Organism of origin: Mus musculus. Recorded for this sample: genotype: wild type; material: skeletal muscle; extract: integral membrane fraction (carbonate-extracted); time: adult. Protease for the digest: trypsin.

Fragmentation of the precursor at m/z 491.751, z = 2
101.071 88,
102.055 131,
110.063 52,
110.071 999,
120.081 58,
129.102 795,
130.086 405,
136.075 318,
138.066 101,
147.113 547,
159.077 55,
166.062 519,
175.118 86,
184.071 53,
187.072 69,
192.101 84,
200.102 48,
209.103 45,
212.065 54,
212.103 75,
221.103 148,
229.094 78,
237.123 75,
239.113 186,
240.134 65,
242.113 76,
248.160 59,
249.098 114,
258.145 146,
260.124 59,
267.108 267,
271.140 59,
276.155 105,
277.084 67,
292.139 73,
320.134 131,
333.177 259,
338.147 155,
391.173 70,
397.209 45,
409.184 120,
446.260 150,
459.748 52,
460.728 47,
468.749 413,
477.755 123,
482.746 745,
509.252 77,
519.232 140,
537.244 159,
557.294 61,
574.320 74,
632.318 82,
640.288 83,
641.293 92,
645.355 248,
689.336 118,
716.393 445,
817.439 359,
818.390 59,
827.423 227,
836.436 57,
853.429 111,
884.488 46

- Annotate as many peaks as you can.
  147.113 = y1, 276.155 = y2, 645.355 = y5, 716.393 = y6, 267.108 = b2, 338.147 = b3, 129.102 = y1-H2O, 130.086 = y1-NH3, 258.145 = y2-H2O, 827.423 = y7-H2O, 249.098 = b2-H2O, 320.134 = b3-H2O, 689.336 = b6-H2O, 239.113 = a2, 482.746 = precursor-H2O 2+, 101.071 = immonium Q, 102.055 = immonium E, 110.071 = immonium H

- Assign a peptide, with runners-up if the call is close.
  HEALQQEK (confidence 90%)

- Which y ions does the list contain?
  y1, y2, y5 and y6.

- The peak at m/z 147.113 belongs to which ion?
  At m/z 147.113 the ion is y1, which denotes the last residue (K), charge 1+.